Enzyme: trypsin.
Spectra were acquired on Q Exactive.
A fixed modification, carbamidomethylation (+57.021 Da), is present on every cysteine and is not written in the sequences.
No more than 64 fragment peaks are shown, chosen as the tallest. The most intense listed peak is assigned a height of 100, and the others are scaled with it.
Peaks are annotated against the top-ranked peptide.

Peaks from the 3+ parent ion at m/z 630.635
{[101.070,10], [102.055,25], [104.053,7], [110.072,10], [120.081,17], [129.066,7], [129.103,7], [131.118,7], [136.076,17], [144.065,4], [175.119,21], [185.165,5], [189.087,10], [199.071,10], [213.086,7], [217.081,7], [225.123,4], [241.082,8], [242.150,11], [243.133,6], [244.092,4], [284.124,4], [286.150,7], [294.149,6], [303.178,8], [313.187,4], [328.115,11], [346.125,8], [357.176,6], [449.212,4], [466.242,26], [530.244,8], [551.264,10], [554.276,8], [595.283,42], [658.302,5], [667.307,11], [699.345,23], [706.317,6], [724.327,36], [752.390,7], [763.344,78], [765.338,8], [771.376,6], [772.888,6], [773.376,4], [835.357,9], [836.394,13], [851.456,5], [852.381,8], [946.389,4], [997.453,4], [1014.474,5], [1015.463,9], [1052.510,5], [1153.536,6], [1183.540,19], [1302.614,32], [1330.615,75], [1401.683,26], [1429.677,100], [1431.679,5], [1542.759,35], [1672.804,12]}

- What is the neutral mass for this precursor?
  1888.883 Da, from (m/z − 1.00728) × 3.

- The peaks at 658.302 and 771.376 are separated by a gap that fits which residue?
  Difference 113.074, in line with leucine or isoleucine (L/I) (residue mass 113.084).

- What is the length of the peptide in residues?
  The peptide is 16 residues long.

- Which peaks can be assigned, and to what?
  101.070 immonium Q; 102.055 immonium E; 104.053 immonium M; 129.103 y(1)-H2O; 189.087 a(2); 199.071 b(2)-H2O; 217.081 b(2); 284.124 PDA internal; 294.149 y(2); 313.187 LAQ internal; 328.115 b(3)-H2O; 346.125 b(3); 357.176 INE internal; 530.244 b(5); 551.264 y(4); 658.302 b(6); 699.345 y(6)-CH4SO; 763.344 y(6); 771.376 b(7); 772.888 y(13)++; 997.453 b(9)-NH3; 1014.474 b(9); 1431.679 y(12)

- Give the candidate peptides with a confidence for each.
  DTELAQINELPDAWM[+15.9949]K (0.99)
Probable second peptide in the scan: LQQFFNHHMFVLEQEEYQR (4+, m/z 631.55): 175.119 y(1); 242.150 b(2); 303.178 y(2); 466.242 y(3); 595.283 y(4); 724.327 y(5); 852.381 y(6); 1052.510 b(8); 1183.540 b(9); 1330.615 b(10); 1429.677 b(11); 1542.759 b(12)